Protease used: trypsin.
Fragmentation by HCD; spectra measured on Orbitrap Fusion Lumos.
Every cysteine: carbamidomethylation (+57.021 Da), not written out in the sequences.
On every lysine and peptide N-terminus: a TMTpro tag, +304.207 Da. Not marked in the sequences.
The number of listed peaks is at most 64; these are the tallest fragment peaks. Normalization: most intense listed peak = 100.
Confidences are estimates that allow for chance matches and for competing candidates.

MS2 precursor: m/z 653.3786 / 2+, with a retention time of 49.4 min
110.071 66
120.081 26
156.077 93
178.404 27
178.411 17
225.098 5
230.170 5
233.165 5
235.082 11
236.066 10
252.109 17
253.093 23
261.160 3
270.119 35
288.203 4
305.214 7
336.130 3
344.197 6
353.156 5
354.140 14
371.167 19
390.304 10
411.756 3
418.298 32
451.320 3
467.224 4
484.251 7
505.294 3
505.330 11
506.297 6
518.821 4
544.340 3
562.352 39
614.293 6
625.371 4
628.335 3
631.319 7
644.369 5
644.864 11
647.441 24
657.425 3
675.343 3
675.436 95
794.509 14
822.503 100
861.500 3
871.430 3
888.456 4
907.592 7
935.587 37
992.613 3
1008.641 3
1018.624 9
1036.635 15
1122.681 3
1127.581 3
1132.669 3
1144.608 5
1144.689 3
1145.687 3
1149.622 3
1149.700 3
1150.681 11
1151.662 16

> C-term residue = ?
H (histidine).

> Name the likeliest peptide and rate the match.
* ISGIFLTNH 0.99

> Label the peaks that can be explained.
y1 156.077
y2 270.119
y3 371.167
y4 484.251
y5 631.319
y8 888.456
b1 418.298
b2 505.330
b3 562.352
b4 675.436
b5 822.503
b6 935.587
b7 1036.635
b8 1150.681
y2-H2O 252.109
y2-NH3 253.093
y3-H2O 353.156
y3-NH3 354.140
y4-NH3 467.224
y5-NH3 614.293
y8-NH3 871.430
b3-H2O 544.340
b4-H2O 657.425
b7-H2O 1018.624
b8-H2O 1132.669
a1 390.304
a4 647.441
a5 794.509
a6 907.592
a7 1008.641
a8 1122.681
prec-H2O²⁺ 644.369
prec-NH3²⁺ 644.864
internal IF-CO 233.165
internal IF 261.160
imm. H 110.071
imm. F 120.081
tag ion 305.214

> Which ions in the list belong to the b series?
b1, b2, b3, b4, b5, b6, b7 and b8.